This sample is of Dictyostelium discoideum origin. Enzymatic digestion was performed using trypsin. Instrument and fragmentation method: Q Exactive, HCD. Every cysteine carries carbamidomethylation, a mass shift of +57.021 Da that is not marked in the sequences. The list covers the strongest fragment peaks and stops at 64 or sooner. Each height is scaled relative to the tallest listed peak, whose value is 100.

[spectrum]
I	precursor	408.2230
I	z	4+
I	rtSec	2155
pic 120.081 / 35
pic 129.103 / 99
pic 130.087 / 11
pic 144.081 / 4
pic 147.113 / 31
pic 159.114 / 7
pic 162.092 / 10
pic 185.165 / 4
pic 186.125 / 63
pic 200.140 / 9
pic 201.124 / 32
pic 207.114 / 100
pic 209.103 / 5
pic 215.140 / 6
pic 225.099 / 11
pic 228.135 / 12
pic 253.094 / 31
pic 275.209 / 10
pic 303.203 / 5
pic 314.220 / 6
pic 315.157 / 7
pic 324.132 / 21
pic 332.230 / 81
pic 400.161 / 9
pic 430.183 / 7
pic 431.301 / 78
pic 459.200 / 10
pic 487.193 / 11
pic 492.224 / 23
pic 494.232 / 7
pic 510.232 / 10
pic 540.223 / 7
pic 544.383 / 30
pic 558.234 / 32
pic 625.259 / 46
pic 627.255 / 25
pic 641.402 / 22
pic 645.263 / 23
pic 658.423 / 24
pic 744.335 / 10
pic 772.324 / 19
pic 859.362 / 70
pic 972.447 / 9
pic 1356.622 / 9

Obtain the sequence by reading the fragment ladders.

At charge 4+, a precursor m/z of 408.2230 gives a neutral mass of 1628.863 Da.

y series, read from the C-terminus, beginning at water plus a proton (19.018):
y1 147.113: +128.095 = K
y2 275.209: +128.096 = K
y3 332.230: +57.021 = G
y4 431.301: +99.071 = V
y5 544.383: +113.082 = L/I
y6 658.423: +114.040 = N
Remaining mass between the last y ion and MH+: 971.45 = a gap that this step does not resolve

b series read N-terminus first; origin at a proton (1.007):
b ion 487.193: +486.186 = a gap that this step does not resolve
b ion 558.234: +71.041 = A
b ion 645.263: +87.029 = S
b ion 744.335: +99.072 = V
b ion 859.362: +115.027 = D
b ion 972.447: +113.085 = L/I

From these steps alone: (486.186 Da)ASVDLNLVGKK. L is written for L/I.

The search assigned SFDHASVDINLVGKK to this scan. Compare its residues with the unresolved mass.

486.186 Da is SFDH, whose residues add up to 486.186.
Peptide mass: 1628.852 Da (calculated).

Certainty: 0.99
Matched peaks: imm(F) (120.081) | y1-H2O (129.103) | y1-NH3 (130.087) | y1 (147.113) | int GK (186.125) | int IN-CO (200.140) | a2 (207.114) | int HA (209.103) | int DH-CO (225.099) | int IN (228.135) | int DH (253.094) | y2 (275.209) | y3-H2O (314.220) | int DHA (324.132) | y3 (332.230) | int FDH (400.161) | b8^2 (430.183) | y4 (431.301) | a4 (459.200) | b4 (487.193) | b5-H2O (540.223) | y5 (544.383) | b5 (558.234) | b6-H2O (627.255) | y6-NH3 (641.402) | b6 (645.263) | y6 (658.423) | b7 (744.335) | b8 (859.362) | b9 (972.447)